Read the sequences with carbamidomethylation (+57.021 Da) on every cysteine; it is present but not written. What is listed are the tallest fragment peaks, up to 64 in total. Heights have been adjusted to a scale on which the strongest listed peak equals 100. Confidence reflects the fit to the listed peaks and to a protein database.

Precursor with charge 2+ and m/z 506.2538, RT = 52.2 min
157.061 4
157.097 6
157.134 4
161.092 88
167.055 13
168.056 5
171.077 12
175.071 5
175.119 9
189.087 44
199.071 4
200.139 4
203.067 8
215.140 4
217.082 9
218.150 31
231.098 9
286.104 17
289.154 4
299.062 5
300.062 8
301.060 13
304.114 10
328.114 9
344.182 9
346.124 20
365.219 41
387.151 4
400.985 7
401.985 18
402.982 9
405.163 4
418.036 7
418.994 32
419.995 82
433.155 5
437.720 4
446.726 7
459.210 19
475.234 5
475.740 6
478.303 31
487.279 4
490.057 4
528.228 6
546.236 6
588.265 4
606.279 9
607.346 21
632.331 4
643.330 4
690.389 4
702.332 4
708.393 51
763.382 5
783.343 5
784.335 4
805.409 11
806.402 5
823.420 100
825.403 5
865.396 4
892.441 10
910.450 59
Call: TSDTELFAK [99%]
Formula: C44H70N10O17; Theoretical neutral mass: 1010.4920 Da; Matched intensity: 68%; Backbone bonds with an ion: 8 of 8; Precursor neutral mass: 1010.493 Da
Matched peaks: 161.092 a2+, 171.077 b2-H2O+, 175.071 internal-SD-CO, 189.087 b2+, 199.071 internal-DT-H2O, 200.139 y2-H2O+, 203.067 internal-SD, 217.082 internal-DT, 218.150 y2+, 231.098 internal-TE, 286.104 b3-H2O+, 304.114 b3+, 328.114 internal-DTE-H2O, 344.182 internal-TEL, 346.124 internal-DTE, 365.219 y3+, 387.151 b4-H2O+, 405.163 b4+, 433.155 internal-SDTE, 446.726 y8-H2O++, 459.210 internal-DTEL, 478.303 y4+, 607.346 y5+, 690.389 y6-H2O+, 708.393 y6+, 805.409 y7-H2O+, 823.420 y7+, 865.396 b8+, 892.441 y8-H2O+, 910.450 y8+

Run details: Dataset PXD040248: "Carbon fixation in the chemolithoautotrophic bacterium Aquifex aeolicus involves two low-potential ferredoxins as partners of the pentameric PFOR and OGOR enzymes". The analysed material came from Aquifex aeolicus. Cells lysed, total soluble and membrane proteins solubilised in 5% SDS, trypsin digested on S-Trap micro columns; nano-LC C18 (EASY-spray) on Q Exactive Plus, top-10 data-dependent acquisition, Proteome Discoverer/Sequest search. Recorded for this sample: strain: VF5; material: cells; medium: SME mineral medium with thiosulfate under H2/CO2; time: late exponential phase; extract: total protein extract (5% SDS), S-Trap digestion. Digestion of the proteins employed trypsin. Fragmentation type: HCD.